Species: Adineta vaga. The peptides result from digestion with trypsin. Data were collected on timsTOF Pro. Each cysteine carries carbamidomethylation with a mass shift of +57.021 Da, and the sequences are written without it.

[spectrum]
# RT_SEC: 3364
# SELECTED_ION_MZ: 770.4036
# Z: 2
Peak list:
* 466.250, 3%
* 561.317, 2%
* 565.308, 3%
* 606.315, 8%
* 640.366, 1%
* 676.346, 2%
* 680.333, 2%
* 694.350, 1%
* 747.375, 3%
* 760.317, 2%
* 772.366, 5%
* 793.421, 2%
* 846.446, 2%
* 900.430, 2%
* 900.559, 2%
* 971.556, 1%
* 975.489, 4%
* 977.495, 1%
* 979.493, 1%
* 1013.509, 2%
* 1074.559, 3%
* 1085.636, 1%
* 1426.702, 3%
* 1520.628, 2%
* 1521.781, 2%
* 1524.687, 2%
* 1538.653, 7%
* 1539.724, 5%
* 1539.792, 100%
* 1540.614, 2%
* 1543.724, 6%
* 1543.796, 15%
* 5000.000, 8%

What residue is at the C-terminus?
Arginine (R).

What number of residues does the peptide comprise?
Residue count: 14.

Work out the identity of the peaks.
y4 at 561.317; y5 at 676.346; y6 at 747.375; y7 at 846.446; y8 at 975.489; y9 at 1074.559; y10^2+ at 606.315; b5 at 466.250; b6 at 565.308; b7 at 694.350; b8 at 793.421; b10 at 979.493; prec at 1539.792

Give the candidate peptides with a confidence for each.
GGTIHVEVADSWLR, probability 99%

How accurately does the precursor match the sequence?
The expected m/z is 770.3993, making the error +5.5 ppm.